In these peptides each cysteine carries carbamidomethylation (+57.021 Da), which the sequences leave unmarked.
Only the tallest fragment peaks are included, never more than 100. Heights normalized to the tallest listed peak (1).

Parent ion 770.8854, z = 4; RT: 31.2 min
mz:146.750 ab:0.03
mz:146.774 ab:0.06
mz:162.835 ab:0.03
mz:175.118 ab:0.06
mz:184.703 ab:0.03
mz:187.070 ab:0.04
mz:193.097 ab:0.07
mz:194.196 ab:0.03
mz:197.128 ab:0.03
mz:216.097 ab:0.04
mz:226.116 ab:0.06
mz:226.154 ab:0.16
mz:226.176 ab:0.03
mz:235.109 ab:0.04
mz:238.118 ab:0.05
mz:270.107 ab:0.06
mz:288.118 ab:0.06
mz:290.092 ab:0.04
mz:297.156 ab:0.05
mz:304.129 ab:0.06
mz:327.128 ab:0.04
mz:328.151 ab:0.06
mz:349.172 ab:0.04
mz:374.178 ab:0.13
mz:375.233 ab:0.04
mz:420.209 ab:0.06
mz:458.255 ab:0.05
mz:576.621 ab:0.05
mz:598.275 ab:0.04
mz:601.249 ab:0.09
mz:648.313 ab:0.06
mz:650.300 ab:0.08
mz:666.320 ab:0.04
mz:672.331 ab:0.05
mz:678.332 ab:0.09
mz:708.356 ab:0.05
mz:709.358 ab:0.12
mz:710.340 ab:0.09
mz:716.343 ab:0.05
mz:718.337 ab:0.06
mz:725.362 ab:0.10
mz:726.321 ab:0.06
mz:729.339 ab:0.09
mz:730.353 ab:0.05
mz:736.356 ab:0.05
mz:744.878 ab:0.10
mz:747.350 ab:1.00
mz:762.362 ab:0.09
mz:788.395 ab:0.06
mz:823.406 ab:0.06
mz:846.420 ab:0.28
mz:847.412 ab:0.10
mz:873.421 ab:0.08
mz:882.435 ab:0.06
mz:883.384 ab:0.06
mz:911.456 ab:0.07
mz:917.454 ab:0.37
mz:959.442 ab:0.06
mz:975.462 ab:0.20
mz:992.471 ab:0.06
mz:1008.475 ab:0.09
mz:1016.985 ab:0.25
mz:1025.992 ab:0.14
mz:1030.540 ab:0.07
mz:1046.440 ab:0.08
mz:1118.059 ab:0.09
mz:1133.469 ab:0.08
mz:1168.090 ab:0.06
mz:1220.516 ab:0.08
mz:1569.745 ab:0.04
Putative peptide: PKPVVNHNTTQGSGASSTGETLAVPTEASDK
Confidence: probable
Other contenders: none in contention
PTMs: none
Theoretical neutral mass: 3079.5058 Da
Mass error: +2.2 ppm
Matched intensity: 62%
Backbone bonds with an ion: 13 of 30
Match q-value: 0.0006
Measured neutral mass: 3079.512 Da
Order not fixed by the main ion series: P1-K2, P3-G14, S17-T18, G19-E20, T26-E27, S29-K31
Interpreted peaks: internal-GE 187.070 | internal-PV 197.128 | internal-NT 216.097 | b2 226.154 | internal-TGE-H2O 270.107 | internal-TGE 288.118 | internal-PTE 328.151 | y3 349.172 | y7 2+ 374.178 | y4 420.209 | internal-PTEASD 601.249 | y6 650.300 | b13-NH3 2+ 672.331 | b14 2+ 709.358 | y7-H2O 729.339 | b15 2+ 744.878 | y7 747.350 | b16 2+ 788.395 | b17-NH3 2+ 823.406 | y8 846.420 | b18-H2O 2+ 873.421 | b18 2+ 882.435 | b28 3+ 911.456 | y9 917.454 | b20 2+ 975.462 | b21-H2O 2+ 1016.985 | b21 2+ 1025.992 | y10 1030.540 | b23 2+ 1118.059

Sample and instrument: The analysed material came from Arabidopsis thaliana. Cleavage enzyme: trypsin.